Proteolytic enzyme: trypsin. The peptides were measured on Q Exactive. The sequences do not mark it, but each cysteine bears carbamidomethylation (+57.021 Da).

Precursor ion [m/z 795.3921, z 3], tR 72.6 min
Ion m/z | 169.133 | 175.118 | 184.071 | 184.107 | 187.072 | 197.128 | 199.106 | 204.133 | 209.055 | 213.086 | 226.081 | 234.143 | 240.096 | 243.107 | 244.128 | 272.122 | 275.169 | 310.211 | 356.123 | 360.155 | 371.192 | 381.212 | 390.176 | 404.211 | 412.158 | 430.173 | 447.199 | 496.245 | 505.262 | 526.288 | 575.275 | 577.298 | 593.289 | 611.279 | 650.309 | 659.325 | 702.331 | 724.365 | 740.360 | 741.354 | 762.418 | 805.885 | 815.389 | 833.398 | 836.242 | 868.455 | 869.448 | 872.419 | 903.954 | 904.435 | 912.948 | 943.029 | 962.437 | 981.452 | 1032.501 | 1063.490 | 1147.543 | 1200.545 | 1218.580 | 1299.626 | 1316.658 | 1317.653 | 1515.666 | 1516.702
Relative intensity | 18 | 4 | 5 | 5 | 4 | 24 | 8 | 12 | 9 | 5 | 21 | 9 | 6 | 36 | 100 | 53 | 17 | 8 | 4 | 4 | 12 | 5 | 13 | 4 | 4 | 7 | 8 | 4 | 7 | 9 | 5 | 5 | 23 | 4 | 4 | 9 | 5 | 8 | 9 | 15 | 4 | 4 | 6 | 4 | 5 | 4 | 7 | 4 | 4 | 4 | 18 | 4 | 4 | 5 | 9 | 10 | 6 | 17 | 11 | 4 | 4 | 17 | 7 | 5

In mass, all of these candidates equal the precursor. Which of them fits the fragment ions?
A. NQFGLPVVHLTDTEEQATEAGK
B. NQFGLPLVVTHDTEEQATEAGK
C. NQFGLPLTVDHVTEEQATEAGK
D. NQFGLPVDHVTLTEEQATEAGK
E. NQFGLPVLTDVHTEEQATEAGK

Option E, NQFGLPVLTDVHTEEQATEAGK. Matched b and y fragment ions: 11 for A, 12 for B, 13 for C, 11 for D and 15 for E.

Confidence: 99%
Annotated peaks:
  169.13 int. PV-CO
  197.13 int. PV
  204.13 y2
  226.08 b2-NH3
  243.11 b2
  244.13 y5-H2O 2+
  275.17 y3
  310.21 int. LPV
  390.18 b3
  404.21 y4
  430.17 b4-NH3
  447.20 b4
  505.26 y5
  526.29 int. PVLTD
  650.31 y12 2+
  805.89 y15-H2O 2+
  815.39 y8-H2O
  833.40 y8
  903.95 y17-H2O 2+
  904.44 y17-NH3 2+
  912.95 y17 2+
  962.44 y9
  1063.49 y10
  1200.55 y11
  1299.63 y12
  1515.67 y14